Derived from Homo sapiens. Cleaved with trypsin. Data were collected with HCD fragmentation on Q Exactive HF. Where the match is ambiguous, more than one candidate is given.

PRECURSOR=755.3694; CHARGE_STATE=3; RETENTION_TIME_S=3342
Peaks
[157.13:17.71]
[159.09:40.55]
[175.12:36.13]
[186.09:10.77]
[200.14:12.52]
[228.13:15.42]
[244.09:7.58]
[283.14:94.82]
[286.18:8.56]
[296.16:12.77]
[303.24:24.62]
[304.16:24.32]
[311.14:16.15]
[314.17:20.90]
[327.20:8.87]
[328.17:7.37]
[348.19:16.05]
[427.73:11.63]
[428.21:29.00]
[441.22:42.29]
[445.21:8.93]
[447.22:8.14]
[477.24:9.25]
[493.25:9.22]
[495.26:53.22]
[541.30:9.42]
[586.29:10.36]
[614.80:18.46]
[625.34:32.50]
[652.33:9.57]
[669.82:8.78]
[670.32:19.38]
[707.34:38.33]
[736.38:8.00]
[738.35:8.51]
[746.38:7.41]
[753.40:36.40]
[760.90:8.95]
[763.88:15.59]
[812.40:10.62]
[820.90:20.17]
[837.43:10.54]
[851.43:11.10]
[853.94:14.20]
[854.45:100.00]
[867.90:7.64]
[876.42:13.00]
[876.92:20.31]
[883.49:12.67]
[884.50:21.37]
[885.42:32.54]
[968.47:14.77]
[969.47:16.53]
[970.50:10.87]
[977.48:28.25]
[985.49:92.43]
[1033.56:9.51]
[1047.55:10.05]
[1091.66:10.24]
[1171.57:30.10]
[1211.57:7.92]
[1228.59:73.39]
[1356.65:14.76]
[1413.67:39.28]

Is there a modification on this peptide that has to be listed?
Yes. Modification entry: propionylation on K3 and propionylation on K14.

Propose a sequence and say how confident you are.
  FYK(+56.03)ENLGQGWMTQK(+56.03)HER - good, 90%

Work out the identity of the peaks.
- y1, 175.12
- y2, 304.16
- y3, 441.22
- y4, 625.34
- y5, 753.40
- y6, 854.45
- y6²⁺, 427.73
- y7, 985.49
- y7²⁺, 493.25
- y8, 1171.57
- y8²⁺, 586.29
- y9, 1228.59
- y9²⁺, 614.80
- y10, 1356.65
- y11, 1413.67
- y11²⁺, 707.34
- y12²⁺, 763.88
- y13²⁺, 820.90
- y14²⁺, 885.42
- y15²⁺, 977.48
- b2, 311.14
- b3, 495.26
- b5, 738.35
- b6, 851.43
- y5-NH3, 736.38
- y9-NH3, 1211.57
- y10-H2O²⁺, 669.82
- y14-H2O²⁺, 876.42
- y14-NH3²⁺, 876.92
- a2, 283.14
- int. GQ, 186.09
- int. NL-CO, 200.14
- int. NL, 228.13
- int. EN, 244.09
- int. K(+56.03)E-CO, 286.18
- int. K(+56.03)E-H2O, 296.16
- int. K(+56.03)E, 314.17
- int. YK(+56.03), 348.19
- int. K(+56.03)EN, 428.21
- int. YK(+56.03)E, 477.24
- int. K(+56.03)ENL, 541.30
- imm W, 159.09

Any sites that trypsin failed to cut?
No missed cleavages.